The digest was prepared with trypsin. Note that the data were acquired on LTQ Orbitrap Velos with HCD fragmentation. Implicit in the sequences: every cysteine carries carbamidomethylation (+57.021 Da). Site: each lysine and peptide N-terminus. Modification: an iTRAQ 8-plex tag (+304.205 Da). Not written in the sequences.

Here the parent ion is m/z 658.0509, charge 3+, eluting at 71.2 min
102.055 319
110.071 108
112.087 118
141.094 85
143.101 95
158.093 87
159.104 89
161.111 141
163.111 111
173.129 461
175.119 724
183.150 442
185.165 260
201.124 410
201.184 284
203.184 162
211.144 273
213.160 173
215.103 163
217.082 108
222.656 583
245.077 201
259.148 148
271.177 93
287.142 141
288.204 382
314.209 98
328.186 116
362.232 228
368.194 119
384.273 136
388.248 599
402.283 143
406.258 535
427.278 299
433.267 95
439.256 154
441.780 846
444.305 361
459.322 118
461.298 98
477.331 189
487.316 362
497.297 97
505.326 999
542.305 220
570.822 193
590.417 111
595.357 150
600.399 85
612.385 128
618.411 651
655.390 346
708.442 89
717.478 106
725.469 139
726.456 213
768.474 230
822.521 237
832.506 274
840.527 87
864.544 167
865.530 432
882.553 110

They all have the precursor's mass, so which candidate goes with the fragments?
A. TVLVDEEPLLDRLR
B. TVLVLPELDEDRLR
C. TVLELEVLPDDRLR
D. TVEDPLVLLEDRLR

Option: A; peptide: TVLVDEEPLLDRLR.

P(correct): 99%
Peak identities: y1 175.119; y2 288.204; y3 444.305; y3++ 222.656; y7 882.553; y7++ 441.780; y9++ 570.822; b1 406.258; b2 505.326; b3 618.411; b4 717.478; b5 832.506; y1-NH3 158.093; y2-NH3 271.177; y3-NH3 427.278; y4-NH3 542.305; y5-NH3 655.390; y6-NH3 768.474; y7-H2O 864.544; y7-NH3 865.530; y7-NH3++ 433.267; y8-H2O++ 497.297; b2-H2O 487.316; b3-H2O 600.399; a2 477.331; a3 590.417; internal-PL-CO 183.150; internal-VL-CO 185.165; internal-PL 211.144; internal-VL 213.160; internal-VD 215.103; internal-DE-CO 217.082; internal-DE 245.077; internal-LVD 328.186; internal-PLLD 439.256; internal-PLLDR 595.357; internal-PLLDRL 708.442; imm. E 102.055; imm. R-NH3 112.087